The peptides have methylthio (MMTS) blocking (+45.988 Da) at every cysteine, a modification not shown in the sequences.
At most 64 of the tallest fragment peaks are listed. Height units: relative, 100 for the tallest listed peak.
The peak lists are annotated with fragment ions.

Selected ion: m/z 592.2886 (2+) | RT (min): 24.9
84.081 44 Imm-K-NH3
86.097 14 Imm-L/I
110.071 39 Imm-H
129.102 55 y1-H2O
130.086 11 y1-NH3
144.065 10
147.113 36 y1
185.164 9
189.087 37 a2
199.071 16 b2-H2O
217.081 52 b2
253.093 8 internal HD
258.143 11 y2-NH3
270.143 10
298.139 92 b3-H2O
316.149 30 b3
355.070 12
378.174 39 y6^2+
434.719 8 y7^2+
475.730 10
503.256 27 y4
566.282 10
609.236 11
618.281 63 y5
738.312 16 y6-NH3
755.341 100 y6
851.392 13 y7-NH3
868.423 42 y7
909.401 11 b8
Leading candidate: DTVLHDNNQK (secure)
Modified residues: none; Formula: C48H78N16O19; Theoretical neutral mass: 1182.5629 Da; Matched intensity: 92%; Bond coverage: 7 of 9; Source protein: Arrestin-related trafficking adapter 3 (ALY2, P47029); Protein's organism: Saccharomyces cerevisiae

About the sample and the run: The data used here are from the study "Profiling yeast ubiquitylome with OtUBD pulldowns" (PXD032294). Source organism: Saccharomyces cerevisiae. The sample: material: whole cell lysate, affinity pulldown eluate; medium: YPD; time: mid-exponential phase. For digestion, trypsin was used. The instrument was Q Exactive.